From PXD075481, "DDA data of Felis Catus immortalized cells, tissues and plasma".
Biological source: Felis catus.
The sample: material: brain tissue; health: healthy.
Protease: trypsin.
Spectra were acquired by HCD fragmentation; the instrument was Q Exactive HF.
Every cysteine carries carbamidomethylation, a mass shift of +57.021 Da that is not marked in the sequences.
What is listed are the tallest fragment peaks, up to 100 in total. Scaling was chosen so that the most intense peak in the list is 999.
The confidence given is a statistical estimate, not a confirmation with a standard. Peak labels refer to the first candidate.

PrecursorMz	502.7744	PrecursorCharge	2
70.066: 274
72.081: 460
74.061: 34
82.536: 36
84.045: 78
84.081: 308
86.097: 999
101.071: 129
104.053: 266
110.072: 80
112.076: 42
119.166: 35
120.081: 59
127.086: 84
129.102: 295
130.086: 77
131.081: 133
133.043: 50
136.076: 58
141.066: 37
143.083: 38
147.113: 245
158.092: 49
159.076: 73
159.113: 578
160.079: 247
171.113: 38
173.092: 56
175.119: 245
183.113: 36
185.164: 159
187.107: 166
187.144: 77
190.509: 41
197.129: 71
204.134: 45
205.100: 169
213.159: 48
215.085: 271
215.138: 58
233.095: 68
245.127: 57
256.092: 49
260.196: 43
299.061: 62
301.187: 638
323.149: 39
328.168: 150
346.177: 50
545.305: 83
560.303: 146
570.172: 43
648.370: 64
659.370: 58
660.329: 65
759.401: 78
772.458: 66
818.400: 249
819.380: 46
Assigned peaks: 70.066 is immonium P, 72.081 is immonium V, 74.061 is immonium T, 84.081 is immonium K-NH3, 86.097 is immonium L/I, 104.053 is immonium M, 129.102 is y1-H2O, 130.086 is y1-NH3, 131.081 is int SA-CO, 141.066 is int SA-H2O, 147.113 is y1, 159.076 is int SA, 173.092 is int AT, 185.164 is int LV-CO, 187.107 is y2-NH3, 187.144 is int TL-CO, 197.129 is int TL-H2O, 204.134 is y2, 205.100 is a2, 213.159 is int LV, 215.085 is b2-H2O, 215.138 is int TL, 233.095 is b2, 301.187 is y3, 328.168 is b3-H2O, 346.177 is b3, 560.303 is y6, 659.370 is y7, 772.458 is y8
Top hit: MTLVSATPGK
Confidence: 99%
Molecular formula: C43H77N11O14S
Precursor mass error: -3.0 ppm
Observed mass: 1003.534 Da
Order taken from the database: M1-T2, S5-T7